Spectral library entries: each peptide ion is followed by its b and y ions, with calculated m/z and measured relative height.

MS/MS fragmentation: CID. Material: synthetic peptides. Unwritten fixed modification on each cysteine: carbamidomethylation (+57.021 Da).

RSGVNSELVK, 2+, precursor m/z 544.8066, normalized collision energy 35
244.140	2 b2+
246.181	19 y2+
301.162	2 b3+
359.265	24 y3+
365.678	8 b7++
400.230	5 b4+
422.220	10 b8++
423.240	3 y8++
471.754	6 b9++
488.308	64 y4+
514.273	11 b5+
575.340	3 y5+
601.305	8 b6+
689.383	3 y6+
730.348	89 b7+
843.432	100 b8+
845.473	5 y8+
932.505	7 y9+
942.500	93 b9+

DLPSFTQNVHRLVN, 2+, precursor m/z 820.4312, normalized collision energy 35
501.314	9 y4+
614.333	1 y10++
638.373	13 y5+
648.328	15 b11++
657.849	1 y11++
661.319	1 b6+
704.870	59 b12++
706.376	62 y12++
737.442	3 y6+
754.404	100 b13++
762.918	19 y13++
789.378	2 b7+
851.485	4 y7+
979.543	3 y8+
1002.489	5 b9+
1080.591	7 y9+
1139.548	9 b10+
1227.659	2 y10+
1295.649	3 b11+
1314.691	2 y11+
1411.744	2 y12+

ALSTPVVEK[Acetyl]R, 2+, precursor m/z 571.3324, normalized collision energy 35
175.119	1 y1+
185.128	7 b2+
272.160	3 b3+
336.706	6 y5++
345.224	10 y2+
373.208	10 b4+
385.232	23 y6++
435.756	10 y7++
470.261	8 b5+
474.267	13 y3+
479.272	24 y8++
535.814	2 y9++
668.398	3 b7+
672.404	3 y5+
769.457	100 y6+
797.440	1 b8+
870.504	11 y7+
957.536	27 y8+
967.546	2 b9+